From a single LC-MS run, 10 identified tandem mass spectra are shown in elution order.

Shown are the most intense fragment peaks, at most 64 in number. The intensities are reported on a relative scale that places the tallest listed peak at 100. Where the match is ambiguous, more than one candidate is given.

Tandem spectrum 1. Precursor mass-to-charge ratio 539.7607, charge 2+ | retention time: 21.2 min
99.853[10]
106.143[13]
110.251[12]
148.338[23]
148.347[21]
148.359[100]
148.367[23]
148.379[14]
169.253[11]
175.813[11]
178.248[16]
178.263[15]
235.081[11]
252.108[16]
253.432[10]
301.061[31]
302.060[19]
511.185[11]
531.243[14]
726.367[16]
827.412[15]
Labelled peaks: y6 726.367 | y7 827.412 | b2 252.108 | b2-NH3 235.081 | prec-NH3++ 531.243
Assignment: NHTAHNQTR
Probability correct: 0.90
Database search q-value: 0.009; Measured neutral mass: 1077.507 Da; Residues the ladder does not order: N1-H2, A4-R9

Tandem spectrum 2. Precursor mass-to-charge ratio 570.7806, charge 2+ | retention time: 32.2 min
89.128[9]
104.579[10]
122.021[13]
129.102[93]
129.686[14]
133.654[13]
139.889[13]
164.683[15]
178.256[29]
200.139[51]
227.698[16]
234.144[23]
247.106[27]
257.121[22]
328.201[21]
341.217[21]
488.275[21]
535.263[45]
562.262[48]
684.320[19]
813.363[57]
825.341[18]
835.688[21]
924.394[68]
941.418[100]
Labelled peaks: y2 234.144 | y6 684.320 | y7 813.363 | y8 941.418 | y9++ 535.263 | b2 200.139 | b3 328.201 | y1-H2O 129.102 | y8-NH3 924.394 | prec-NH3++ 562.262
Assignment: AKQESYEASK
Probability correct: 0.99
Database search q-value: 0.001; Measured neutral mass: 1139.547 Da; Residues the ladder does not order: S5-A8, S9-K10

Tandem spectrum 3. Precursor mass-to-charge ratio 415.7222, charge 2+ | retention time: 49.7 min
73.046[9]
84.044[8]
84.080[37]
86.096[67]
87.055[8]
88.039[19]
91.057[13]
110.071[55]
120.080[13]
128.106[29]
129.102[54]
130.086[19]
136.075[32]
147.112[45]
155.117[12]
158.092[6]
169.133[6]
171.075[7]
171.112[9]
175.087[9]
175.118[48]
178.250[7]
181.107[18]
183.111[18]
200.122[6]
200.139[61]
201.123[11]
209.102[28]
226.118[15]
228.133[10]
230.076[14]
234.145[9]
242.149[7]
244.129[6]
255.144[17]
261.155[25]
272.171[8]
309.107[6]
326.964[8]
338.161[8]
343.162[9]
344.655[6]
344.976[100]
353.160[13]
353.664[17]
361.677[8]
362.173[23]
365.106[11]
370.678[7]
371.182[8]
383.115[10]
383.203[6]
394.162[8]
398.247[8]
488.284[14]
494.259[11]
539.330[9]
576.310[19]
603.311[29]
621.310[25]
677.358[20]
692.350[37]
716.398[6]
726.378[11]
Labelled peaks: y1 147.112 | y2 261.155 | y4 488.284 | y5 603.311 | y6 716.398 | b2 228.133 | b3 343.162 | y1-H2O 129.102 | y1-NH3 130.086 | y2-NH3 244.129 | a1 87.055 | a2 200.139 | imm. K-NH3 84.080 | imm. L/I 86.096 | imm. D 88.039
Assignment: NLDNINK
Probability correct: 0.95
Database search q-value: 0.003; Measured neutral mass: 829.430 Da; Residues the ladder does not order: N4-I5

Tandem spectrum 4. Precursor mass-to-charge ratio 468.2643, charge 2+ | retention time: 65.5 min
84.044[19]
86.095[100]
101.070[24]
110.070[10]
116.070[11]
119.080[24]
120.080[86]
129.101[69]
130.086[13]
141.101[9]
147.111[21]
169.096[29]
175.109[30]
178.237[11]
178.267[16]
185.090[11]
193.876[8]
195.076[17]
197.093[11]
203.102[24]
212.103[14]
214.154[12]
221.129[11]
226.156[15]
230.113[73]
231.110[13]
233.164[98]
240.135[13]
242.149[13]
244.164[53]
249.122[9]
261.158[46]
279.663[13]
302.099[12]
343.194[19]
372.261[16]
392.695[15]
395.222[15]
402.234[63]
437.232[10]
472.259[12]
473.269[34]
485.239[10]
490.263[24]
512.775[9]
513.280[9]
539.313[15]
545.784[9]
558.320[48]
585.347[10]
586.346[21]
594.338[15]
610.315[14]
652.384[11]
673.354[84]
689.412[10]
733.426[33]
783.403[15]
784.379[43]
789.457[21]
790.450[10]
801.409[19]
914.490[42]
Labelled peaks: y1 147.111 | y4 402.234 | y5 473.269 | y6 586.346 | y7 733.426 | b2 203.102 | y1-H2O 129.101 | y1-NH3 130.086 | b2-H2O 185.090 | a2 175.109 | imm. L/I 86.095 | imm. F 120.080
Assignment: TTFLAPGTK
Probability correct: 0.99
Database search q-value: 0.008; Measured neutral mass: 934.514 Da; Residues the ladder does not order: P6-T8

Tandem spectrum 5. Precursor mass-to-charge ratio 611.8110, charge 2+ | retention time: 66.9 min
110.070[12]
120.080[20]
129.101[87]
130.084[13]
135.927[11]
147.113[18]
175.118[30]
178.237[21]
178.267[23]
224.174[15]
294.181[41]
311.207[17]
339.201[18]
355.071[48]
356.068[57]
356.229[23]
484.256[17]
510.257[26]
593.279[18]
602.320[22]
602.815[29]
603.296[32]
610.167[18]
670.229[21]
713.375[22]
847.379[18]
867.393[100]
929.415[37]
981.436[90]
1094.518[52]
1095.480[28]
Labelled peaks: y1 147.113 | y2 294.181 | y4 510.257 | y7 867.393 | y8 981.436 | y9 1094.518 | b3 356.229 | b6 713.375 | y1-H2O 129.101 | y1-NH3 130.084 | b2-H2O 224.174 | b3-NH3 339.201 | prec-NH3++ 603.296 | imm. F 120.080
Assignment: KLNPMESEFK
Probability correct: 0.99
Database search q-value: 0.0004; Measured neutral mass: 1221.607 Da; Residues the ladder does not order: P4-E6, S7-E8

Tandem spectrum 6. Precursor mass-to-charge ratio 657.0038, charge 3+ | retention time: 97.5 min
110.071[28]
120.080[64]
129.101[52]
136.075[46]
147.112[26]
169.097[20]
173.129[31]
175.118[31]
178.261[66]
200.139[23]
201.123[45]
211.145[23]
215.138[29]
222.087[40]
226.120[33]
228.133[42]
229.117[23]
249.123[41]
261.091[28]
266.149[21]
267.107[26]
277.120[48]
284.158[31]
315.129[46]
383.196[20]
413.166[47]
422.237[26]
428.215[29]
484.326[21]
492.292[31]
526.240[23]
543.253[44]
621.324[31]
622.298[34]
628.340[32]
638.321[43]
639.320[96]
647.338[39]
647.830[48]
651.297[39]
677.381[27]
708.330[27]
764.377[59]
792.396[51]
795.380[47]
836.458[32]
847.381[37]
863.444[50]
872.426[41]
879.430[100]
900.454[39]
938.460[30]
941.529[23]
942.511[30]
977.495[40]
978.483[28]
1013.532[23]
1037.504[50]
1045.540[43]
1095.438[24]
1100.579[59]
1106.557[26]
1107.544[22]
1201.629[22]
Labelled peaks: y1 175.118 | y4 492.292 | y6 677.381 | y7 792.396 | y8 879.430 | y10 1106.557 | b5 651.297 | b6 764.377 | b7 863.444 | b8 977.495 | imm. H 110.071 | imm. F 120.080
Assignment: C[+71.0371]PHLEIVNLSDNAFGLR
Probability correct: 0.90
Measured neutral mass: 1967.990 Da

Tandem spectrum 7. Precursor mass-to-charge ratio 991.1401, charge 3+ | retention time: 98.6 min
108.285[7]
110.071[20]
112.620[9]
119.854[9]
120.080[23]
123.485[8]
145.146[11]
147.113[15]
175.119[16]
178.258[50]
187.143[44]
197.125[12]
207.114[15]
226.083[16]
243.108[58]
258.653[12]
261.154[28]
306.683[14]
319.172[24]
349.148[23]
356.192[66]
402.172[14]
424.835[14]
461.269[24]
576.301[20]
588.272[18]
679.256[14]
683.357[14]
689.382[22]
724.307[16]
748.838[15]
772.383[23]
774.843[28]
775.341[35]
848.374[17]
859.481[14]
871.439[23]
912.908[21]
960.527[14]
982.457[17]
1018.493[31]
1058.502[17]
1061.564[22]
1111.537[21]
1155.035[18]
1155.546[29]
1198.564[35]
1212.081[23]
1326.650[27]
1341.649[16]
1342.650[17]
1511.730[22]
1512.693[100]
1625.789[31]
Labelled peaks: y1 147.113 | y2 261.154 | y4 461.269 | y5 576.301 | y6 689.382 | y8 859.481 | y9 960.527 | y10 1061.564 | b7 871.439 | b8 1018.493 | b9 1155.546 | b20++ 1198.564 | b2-H2O 197.125 | a2 187.143 | imm. H 110.071 | imm. F 120.080
Assignment: TLYHNLEFHYNDFESTTAVLDSINK
Probability correct: 0.90
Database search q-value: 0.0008; Measured neutral mass: 2970.398 Da; Residues the ladder does not order: T1-E7, Y10-S15, A18-V19, S22-I23

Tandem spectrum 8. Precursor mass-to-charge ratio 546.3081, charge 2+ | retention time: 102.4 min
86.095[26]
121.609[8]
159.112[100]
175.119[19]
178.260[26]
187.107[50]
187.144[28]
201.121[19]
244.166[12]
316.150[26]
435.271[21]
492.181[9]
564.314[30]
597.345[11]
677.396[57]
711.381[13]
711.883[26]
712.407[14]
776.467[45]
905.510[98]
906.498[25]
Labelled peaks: y1 175.119 | y3 435.271 | y4 564.314 | y5 677.396 | y6 776.467 | y7 905.510 | b2 187.107 | b3 316.150 | a2 159.112 | imm. L/I 86.095
Assignment: SVEVLEFLR
Probability correct: 0.99
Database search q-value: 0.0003; Measured neutral mass: 1090.602 Da; Residues the ladder does not order: S1-V2, F7-L8

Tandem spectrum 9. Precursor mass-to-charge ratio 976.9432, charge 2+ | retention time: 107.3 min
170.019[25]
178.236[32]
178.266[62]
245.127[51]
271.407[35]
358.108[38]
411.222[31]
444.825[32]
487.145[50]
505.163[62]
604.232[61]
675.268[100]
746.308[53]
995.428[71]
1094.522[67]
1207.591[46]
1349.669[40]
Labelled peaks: y9 995.428 | y11 1207.591 | y13 1349.669 | b4 505.163 | b5 604.232 | b6 675.268 | b7 746.308 | b3-H2O 358.108
Assignment: [+42.0106]-MDSEVAALVIDNGSGMC[+71.0371]K
Probability correct: 0.90
Measured neutral mass: 1951.872 Da

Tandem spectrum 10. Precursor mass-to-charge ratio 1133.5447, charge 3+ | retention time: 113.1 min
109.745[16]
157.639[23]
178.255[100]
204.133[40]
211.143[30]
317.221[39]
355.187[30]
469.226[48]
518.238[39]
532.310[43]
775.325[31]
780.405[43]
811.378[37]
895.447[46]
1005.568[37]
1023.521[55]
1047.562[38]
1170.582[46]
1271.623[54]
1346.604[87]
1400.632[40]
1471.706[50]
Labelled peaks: y2 204.133 | y3 317.221 | y6 532.310 | y9 895.447 | y10 1023.521 | y11 1170.582 | y12 1271.623 | y14 1471.706 | b12 1346.604 | int(PL) 211.143 | int(PLEE) 469.226
Assignment: EFGTTPEKPEETPLEELAETFQDTFSGALGK
Probability correct: 0.90
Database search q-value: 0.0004; Measured neutral mass: 3397.612 Da; Residues the ladder does not order: E1-T12, P13-L17, A18-E19, D23-F25, S26-A28, G30-K31

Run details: Sample details: organism: Saccharomyces cerevisiae. Protease used: trypsin. Note that fragmentation was by HCD.